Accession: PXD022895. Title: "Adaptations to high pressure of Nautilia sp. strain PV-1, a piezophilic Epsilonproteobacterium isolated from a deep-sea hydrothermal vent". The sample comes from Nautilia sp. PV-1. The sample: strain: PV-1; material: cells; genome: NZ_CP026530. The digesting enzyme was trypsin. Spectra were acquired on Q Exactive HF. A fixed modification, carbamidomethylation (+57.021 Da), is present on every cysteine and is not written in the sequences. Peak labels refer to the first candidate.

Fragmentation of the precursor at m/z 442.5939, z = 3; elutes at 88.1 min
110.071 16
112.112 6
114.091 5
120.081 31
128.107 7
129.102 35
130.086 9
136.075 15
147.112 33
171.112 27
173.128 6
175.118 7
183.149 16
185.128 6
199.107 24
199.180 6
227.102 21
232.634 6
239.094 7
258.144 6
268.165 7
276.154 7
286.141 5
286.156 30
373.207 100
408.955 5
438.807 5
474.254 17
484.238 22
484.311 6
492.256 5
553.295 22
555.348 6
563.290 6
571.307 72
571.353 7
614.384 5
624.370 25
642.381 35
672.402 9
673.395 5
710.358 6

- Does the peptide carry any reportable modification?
  No, nothing to report.

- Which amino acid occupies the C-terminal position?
  Residue: lysine (K).

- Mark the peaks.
  147.112: y1 +K | 276.154: y2 +E | 373.207: y3 +P | 474.254: y4 +T | 571.307: y5 +P | 286.156: y5^2 | 484.311: b4 | 555.348: b5 +A | 642.381: b6 +S | 129.102: y1-H2O | 130.086: y1-NH3 | 258.144: y2-H2O | 553.295: y5-H2O | 624.370: b6-H2O | 614.384: a6 | 171.112: int(PT-CO) | 185.128: int(LA) | 199.107: int(PT) | 227.102: int(PE)

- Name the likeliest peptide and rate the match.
  KLELASIPTPEK (confidence 99%)

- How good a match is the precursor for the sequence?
  That is an error of -0.3 ppm, since the calculated m/z is 442.5940.